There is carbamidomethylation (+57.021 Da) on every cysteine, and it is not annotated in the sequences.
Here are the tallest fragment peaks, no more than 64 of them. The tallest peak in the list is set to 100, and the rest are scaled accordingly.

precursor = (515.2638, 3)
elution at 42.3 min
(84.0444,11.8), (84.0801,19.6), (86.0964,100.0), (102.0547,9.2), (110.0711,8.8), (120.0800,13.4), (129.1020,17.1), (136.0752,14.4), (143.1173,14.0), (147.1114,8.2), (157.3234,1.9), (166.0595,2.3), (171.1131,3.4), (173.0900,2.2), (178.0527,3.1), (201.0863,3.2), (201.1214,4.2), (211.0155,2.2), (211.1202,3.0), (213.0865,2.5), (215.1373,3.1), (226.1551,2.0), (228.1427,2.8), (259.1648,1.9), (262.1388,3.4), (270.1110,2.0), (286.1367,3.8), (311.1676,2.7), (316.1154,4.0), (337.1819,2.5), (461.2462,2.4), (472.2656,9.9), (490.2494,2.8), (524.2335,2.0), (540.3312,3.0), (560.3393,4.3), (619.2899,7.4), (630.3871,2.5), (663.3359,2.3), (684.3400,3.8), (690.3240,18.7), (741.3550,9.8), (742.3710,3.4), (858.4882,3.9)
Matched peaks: 147.1114 [y1], 262.1388 [y2], 490.2494 [y4], 619.2899 [y5], 690.3240 [y6], 228.1427 [b2], 472.2656 [b4], 684.3400 [b6], 741.3550 [b7], 129.1020 [y1-H2O], 211.1202 [b2-NH3], 143.1173 [internal-GL-CO], 171.1131 [internal-GL], 173.0900 [internal-AE-CO], 201.0863 [internal-AE], 213.0865 [internal-PD], 286.1367 [internal-DGL], 84.0444 [imm E-H2O], 84.0801 [imm K-NH3], 86.0964 [imm L/I], 102.0547 [imm E], 120.0800 [imm F]
Ranked matches:
1) ARPFPDGLAEDIDK: secure
Modified residues: none | Molecular formula: C68H106N18O23 | Theoretical neutral mass: 1542.7678 Da | Precursor error: +1.1 ppm | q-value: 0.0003 | Residues the ladder does not order: A1-R2, P3-F4, P5-D6, D11-I12

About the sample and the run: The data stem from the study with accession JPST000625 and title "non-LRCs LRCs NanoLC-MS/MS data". The material is from Mus musculus. FACS-sorted CD133+CD24– neural progenitor cells by H2B-GFP intensity; proteins digested and analysed by nanoLC-MS/MS on a Q Exactive, two injections per sample. Experimental condition: material: neural progenitor cells (CD133+CD24–), lateral ganglionic eminence; genotype: Tet-on H2B-GFP transgenic; treatment: doxycycline pulse at E9.5; time: embryonic day 17.5. The digesting enzyme was trypsin. Instrument of acquisition: Q Exactive.